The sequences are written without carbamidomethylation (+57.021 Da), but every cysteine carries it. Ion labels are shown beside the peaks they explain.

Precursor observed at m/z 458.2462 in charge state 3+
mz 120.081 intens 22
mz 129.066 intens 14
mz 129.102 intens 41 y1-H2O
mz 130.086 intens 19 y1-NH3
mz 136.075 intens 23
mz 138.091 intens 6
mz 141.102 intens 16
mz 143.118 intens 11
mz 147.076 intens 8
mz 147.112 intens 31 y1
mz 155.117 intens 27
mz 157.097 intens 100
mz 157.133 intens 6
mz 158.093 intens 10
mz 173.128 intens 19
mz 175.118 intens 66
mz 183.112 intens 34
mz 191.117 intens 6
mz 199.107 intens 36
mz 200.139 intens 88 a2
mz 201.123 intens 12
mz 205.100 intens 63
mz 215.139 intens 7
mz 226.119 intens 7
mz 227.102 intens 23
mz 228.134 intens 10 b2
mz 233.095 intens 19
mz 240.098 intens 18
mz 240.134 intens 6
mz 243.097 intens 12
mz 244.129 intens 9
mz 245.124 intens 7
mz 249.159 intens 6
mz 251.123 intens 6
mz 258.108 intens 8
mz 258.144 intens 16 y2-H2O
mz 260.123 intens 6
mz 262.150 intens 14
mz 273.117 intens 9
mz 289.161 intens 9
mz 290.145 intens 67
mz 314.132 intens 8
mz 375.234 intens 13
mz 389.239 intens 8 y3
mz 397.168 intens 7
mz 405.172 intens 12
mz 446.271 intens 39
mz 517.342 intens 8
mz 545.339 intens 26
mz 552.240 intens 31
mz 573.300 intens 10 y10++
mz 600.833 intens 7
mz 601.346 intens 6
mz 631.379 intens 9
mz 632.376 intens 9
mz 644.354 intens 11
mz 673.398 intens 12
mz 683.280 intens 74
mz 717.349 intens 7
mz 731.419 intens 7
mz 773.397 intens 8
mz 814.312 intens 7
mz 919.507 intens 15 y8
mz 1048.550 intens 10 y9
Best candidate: NLPESTVDKLEK
Probability correct: 0.99
Calculated mass: 1371.7246 Da
Error: -5.7 ppm
Explained intensity: 20%
Backbone bonds with an ion: 5 of 11
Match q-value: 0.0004
Source protein: Phosphatidate phosphatase LPIN3 (Lpin3, Q99PI4)
Protein's organism: Mus musculus
Observed mass: 1371.717 Da
Residues whose order the peaks leave open: N1-L2, S5-K9, L10-E11

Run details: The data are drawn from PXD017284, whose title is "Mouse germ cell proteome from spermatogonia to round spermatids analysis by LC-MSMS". The biological source of the sample is Mus musculus. The sample: material: male germ cells; fraction: fraction 1. Digestion of the proteins employed trypsin. The fragmentation method was HCD, and the measurements were made on Q Exactive HF.